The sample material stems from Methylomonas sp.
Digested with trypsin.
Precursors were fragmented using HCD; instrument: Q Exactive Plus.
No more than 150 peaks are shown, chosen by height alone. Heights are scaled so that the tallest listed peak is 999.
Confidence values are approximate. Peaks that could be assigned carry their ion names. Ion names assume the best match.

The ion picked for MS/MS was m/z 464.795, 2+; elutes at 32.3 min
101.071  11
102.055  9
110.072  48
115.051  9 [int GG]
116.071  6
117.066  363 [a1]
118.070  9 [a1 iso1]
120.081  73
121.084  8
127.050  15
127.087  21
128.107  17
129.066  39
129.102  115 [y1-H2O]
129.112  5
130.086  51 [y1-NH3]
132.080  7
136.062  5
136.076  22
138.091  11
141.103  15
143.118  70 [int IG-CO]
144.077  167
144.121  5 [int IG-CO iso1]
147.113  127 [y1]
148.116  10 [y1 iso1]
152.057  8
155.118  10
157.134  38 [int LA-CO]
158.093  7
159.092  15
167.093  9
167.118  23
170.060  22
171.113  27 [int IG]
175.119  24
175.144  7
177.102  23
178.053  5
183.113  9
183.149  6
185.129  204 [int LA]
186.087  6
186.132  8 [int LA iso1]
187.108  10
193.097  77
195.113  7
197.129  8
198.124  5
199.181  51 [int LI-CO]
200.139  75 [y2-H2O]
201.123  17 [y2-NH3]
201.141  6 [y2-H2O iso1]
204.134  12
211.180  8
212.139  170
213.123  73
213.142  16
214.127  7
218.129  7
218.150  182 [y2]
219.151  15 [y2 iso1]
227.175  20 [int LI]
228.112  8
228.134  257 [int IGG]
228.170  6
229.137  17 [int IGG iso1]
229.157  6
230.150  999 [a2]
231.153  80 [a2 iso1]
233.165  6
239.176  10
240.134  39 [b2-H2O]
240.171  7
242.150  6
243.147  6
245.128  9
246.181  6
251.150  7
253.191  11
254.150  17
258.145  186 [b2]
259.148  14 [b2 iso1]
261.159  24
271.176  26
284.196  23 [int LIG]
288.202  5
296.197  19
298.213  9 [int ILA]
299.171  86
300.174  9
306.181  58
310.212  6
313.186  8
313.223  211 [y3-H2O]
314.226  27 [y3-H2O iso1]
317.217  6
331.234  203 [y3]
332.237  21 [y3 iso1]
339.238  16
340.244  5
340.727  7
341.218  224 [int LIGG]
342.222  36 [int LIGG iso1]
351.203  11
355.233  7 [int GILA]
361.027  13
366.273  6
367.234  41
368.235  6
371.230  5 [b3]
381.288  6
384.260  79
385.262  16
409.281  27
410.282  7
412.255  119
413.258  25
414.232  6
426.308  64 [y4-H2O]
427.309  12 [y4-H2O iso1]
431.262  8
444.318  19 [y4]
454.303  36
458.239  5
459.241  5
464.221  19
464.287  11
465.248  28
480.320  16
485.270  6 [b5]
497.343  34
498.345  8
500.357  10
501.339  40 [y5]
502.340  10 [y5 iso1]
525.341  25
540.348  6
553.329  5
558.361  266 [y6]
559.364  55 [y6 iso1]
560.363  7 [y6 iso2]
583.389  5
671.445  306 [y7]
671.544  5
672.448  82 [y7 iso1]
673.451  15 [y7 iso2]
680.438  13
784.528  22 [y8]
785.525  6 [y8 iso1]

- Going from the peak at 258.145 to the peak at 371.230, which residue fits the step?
  The distance between the peaks is 113.085, which fits the residue mass of leucine or isoleucine (L/I), 113.084.

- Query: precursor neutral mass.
  Neutral mass = 2 × (m/z − 1.00728) = 927.575 Da.

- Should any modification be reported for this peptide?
  Yes, the peptide bears carbamidomethylation on the N-terminus.

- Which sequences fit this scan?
  1) [Carbamidomethyl]-SLIGGILAK | highly likely

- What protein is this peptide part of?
  ATP synthase subunit delta (atpH, A0A177LWH3, Methylomonas methanica), residues 147 to 155; it is shared, with other genes numbering 1.

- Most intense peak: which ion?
  Peak m/z 230.150 -> a2: the first 2 residues (SL), charge 1+, minus CO.

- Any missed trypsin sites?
  None present.

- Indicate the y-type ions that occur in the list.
  y1, y2, y3, y4, y5, y6, y7 and y8.